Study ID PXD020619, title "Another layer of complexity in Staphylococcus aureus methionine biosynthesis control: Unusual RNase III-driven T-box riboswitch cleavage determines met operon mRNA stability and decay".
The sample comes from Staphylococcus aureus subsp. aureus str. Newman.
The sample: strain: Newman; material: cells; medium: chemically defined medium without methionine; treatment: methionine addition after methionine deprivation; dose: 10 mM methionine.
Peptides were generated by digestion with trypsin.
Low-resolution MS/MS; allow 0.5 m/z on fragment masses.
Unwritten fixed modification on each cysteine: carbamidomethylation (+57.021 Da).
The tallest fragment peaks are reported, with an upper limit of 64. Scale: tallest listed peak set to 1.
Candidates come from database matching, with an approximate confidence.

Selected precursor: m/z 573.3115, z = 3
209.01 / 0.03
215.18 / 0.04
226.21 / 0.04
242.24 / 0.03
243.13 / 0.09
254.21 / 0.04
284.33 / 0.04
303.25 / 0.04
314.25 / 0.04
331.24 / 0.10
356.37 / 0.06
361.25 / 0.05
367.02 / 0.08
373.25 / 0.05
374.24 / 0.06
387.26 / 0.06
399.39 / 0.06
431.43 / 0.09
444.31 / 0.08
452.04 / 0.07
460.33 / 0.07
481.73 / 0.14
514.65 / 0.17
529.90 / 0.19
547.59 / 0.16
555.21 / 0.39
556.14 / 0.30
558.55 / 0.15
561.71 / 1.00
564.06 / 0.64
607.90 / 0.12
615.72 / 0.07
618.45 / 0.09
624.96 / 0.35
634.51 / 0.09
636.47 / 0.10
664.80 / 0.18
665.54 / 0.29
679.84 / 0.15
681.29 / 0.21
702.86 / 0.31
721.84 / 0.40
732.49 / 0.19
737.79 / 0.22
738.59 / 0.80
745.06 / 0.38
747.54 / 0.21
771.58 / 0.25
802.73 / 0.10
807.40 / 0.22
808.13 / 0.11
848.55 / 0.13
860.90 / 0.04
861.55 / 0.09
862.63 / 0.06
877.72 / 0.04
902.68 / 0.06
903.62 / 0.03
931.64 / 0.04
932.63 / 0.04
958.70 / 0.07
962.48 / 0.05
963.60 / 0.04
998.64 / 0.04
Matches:
1. NQNISYK(+8)DLEDK(+8)VK(+8) - firm
PTMs: a heavy SILAC label on K7, a heavy SILAC label on K12 and a heavy SILAC label on K14
Precursor error: +1.1 ppm
Explained intensity: 23%
Backbone bonds with an ion: 9 of 13
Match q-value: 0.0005
Source protein: 65 kDa membrane protein (NWMN_1872, A6QIG2)
Residues: 184-197
Protein's organism: Staphylococcus aureus
Precursor neutral mass: 1716.913 Da
Stretches of unproven order: S5-Y6, K7-D8, E10-D11, V13-K14
Fragment ions: 254.21 -> y2 | 634.51 -> y5 | 747.54 -> y6 | 374.24 -> y6(2+) | 998.64 -> y8 | 624.96 -> y10(2+) | 681.29 -> y11(2+) | 738.59 -> y12(2+) | 802.73 -> y13(2+) | 243.13 -> b2 | 664.80 -> b11(2+) | 373.25 -> y3-17 | 215.18 -> a2